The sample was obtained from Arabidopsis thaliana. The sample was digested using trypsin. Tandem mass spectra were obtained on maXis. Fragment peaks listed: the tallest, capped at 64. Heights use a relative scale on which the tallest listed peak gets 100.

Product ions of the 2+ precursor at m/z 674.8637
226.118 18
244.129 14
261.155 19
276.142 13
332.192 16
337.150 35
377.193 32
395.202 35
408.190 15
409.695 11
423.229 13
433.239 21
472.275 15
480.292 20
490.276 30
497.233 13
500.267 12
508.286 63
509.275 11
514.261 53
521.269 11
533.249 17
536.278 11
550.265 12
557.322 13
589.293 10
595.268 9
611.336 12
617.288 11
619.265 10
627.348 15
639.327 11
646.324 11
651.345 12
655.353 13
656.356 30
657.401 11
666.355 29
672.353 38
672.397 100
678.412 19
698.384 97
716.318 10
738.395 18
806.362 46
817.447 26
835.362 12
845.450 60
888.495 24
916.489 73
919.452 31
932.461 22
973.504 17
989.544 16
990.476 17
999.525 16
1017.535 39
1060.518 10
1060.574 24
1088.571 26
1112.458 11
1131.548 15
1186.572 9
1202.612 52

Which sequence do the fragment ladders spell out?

The uncharged mass of the precursor at m/z 674.8637 (2+) is 1347.713 Da.

The y ions, taken from the C-terminus, build up from water plus a proton (19.018):
y2 261.155: +242.137 = tentatively E + L/I, or K + N, order unknown
y3 332.192: +71.037 = A
y4 433.239: +101.047 = T
y6 651.345: +218.106 = tentatively A + F, order unknown
MH+ exceeds the last y ion by 697.38, corresponding to residues left unassigned

b series from the N-terminal end, starting value H+ (1.007):
b(n) 514.261: +513.254 = residues left unassigned
b(n) 627.348: +113.087 = L/I
b(n) 698.384: +71.036 = A
b(n) 845.450: +147.066 = F
b(n) 916.489: +71.039 = A
b(n) 1017.535: +101.046 = T
b(n) 1088.571: +71.036 = A
b(n) 1202.612: +114.041 = N
Gap from the last b ion to MH+ - H2O: 128.10 = K

Partial sequence: (513.254 Da)LAFATANK. L = Leu or Ile.

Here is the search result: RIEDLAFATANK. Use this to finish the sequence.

- RIED: calculated 513.255, observed 513.254
The peptide's calculated mass is 1347.715 Da.

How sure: 99%
Ion assignments: y2-NH3 244.129, y2 261.155, y3 332.192, b7++ 423.229, y4 433.239, b4-NH3 497.233, b9-H2O++ 500.267, b9++ 509.275, b4 514.261, b10-NH3++ 536.278, b5 627.348, y6 651.345, parent-NH3++ 666.355, b6 698.384, y8-H2O 817.447, b7 845.450, a8 888.495, b8 916.489, a9 989.544, b9-H2O 999.525, b9 1017.535, a10 1060.574, b10 1088.571, b11 1202.612